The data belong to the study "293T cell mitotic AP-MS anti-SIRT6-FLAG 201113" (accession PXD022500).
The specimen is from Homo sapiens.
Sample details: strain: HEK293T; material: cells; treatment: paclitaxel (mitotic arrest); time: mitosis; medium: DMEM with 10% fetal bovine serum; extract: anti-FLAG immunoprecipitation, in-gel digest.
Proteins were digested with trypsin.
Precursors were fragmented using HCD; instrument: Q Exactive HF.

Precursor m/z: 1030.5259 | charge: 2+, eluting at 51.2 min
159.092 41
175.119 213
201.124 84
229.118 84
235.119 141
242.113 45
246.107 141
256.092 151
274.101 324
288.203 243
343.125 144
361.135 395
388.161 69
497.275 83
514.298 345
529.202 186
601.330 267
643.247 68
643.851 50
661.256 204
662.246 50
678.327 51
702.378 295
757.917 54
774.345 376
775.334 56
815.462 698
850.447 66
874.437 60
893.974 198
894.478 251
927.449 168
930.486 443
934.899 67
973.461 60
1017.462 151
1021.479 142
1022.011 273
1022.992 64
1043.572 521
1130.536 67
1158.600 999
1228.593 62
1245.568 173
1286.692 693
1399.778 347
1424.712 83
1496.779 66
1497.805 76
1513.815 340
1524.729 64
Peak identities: 175.119 y1 +R, 288.203 y2 +L, 514.298 y4 +PE, 601.330 y5 +S, 702.378 y6 +T, 815.462 y7 +I, 930.486 y8 +D, 1043.572 y9 +L, 1158.600 y10 +D, 1286.692 y11 +K, 643.851 y11++, 1399.778 y12 +L, 1513.815 y13 +N, 850.447 y14++ +W, 893.974 y15++ +S, 274.101 b2 +[Carbamidomethyl]-SE, 361.135 b3 +S, 661.256 b5 +WN, 774.345 b6 +L, 1017.462 b8 +KD, 1245.568 b10 +LD, 497.275 y4-NH3, 256.092 b2-H2O, 343.125 b3-H2O, 529.202 b4-H2O, 643.247 b5-H2O, 246.107 a2, 1022.011 precursor-NH3++, 201.124 int DL-CO, 229.118 int DL, 388.161 int SWN, 159.092 W immonium, 894.478 y15++ M+1
Putative peptide: [Carbamidomethyl]-SESWNLKDLDITSPELR
How sure: 0.75